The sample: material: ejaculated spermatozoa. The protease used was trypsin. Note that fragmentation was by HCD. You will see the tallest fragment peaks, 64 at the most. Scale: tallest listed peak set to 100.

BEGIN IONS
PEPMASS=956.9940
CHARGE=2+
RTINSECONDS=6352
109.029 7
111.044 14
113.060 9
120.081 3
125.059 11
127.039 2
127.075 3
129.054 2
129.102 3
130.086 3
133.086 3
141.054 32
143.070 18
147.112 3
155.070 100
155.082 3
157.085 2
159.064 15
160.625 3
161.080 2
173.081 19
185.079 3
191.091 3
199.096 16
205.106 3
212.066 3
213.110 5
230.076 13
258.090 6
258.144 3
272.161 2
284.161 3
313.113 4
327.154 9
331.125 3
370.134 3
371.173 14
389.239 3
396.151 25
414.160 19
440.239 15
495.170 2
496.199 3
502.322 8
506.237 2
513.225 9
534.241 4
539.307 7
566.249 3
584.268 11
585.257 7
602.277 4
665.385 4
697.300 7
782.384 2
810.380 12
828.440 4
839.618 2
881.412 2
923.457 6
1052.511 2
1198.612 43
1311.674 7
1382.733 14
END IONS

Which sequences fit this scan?
DNTTVALPC(cam)IYYLLEK
Certainty: 0.99

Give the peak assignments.
1198.61	y9
414.16	b4-H2O
371.17	internal-LPC(cam)
1382.73	y11
230.08	b2
810.38	internal-PC(cam)IYYL
584.27	b6-H2O
513.23	b5-H2O
502.32	y4
697.30	internal-PC(cam)IYY
585.26	b6-NH3
602.28	b6
313.11	b3-H2O
665.39	y5
828.44	y6
129.10	y1-H2O
331.13	b3
147.11	y1
258.14	y2-H2O
212.07	b2-H2O
389.24	y3
130.09	y1-NH3
272.16	internal-TVA

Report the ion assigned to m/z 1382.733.
The ion at m/z 1382.733 is y11, corresponding to the last 11 residues (ALPCIYYLLEK), charge 1+.

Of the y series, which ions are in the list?
y1, y3, y4, y5, y6, y9 and y11.

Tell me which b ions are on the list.
b2, b3 and b6.